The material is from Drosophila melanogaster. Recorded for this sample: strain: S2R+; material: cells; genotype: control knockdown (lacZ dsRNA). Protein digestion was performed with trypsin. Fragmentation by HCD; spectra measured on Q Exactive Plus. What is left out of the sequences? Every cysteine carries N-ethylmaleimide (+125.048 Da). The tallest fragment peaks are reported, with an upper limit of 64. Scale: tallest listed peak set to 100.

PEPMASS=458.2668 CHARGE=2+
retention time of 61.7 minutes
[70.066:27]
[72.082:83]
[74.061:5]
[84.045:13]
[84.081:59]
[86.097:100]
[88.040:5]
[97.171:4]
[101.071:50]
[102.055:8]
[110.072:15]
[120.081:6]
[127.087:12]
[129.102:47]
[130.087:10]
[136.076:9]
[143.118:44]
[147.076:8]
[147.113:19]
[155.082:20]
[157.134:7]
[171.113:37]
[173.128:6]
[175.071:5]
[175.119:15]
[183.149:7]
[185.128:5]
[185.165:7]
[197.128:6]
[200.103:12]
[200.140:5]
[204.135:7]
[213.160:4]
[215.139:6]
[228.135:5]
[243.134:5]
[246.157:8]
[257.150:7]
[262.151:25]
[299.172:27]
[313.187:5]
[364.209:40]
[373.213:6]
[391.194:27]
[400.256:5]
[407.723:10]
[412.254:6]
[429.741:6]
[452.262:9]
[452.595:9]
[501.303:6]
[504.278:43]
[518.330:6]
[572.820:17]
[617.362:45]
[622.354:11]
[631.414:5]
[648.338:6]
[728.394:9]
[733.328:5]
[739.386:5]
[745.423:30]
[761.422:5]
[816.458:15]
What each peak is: 72.082 -> immonium V, 84.045 -> immonium E-H2O, 86.097 -> immonium L/I, 101.071 -> immonium Q, 102.055 -> immonium E, 143.118 -> a2, 171.113 -> b2, 175.119 -> y1, 200.103 -> int(AQ), 215.139 -> int(IE-CO), 243.134 -> int(IE), 262.151 -> y2, 299.172 -> b3, 313.187 -> int(AQL), 364.209 -> y6-H2O²⁺, 373.213 -> y6²⁺, 391.194 -> y3, 412.254 -> b4, 504.278 -> y4, 617.362 -> y5, 728.394 -> y6-NH3, 745.423 -> y6, 816.458 -> y7
Ranking:
1. VAQLIESR 99%
Chemical formula: C39H70N12O13 | Precursor mass error: +0.6 ppm | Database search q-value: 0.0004 | Neutral mass: 914.519 Da | Order taken from the database: none